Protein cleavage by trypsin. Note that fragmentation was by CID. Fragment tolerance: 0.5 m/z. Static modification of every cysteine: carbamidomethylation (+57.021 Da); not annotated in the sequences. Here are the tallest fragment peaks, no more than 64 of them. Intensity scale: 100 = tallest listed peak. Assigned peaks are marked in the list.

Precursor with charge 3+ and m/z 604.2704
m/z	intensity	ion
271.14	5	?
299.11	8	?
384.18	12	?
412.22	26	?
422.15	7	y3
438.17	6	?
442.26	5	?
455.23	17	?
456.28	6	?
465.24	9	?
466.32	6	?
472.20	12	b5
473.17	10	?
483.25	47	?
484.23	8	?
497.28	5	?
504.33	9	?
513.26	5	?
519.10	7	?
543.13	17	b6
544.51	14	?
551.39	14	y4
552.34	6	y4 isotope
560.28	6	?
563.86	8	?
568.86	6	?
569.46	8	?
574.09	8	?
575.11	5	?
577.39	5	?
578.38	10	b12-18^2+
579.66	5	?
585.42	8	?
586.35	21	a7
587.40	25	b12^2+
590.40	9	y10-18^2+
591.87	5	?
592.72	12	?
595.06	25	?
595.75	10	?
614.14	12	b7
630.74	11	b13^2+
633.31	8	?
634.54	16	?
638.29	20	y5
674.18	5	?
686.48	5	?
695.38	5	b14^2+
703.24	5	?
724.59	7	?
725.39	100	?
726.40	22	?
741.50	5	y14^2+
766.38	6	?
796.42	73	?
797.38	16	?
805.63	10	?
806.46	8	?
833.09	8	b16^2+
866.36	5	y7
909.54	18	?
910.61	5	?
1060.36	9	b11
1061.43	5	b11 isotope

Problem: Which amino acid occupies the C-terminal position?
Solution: Lysine, written K.

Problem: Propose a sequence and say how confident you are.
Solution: AEEAAAADSEDLSEFQK - secure, 99%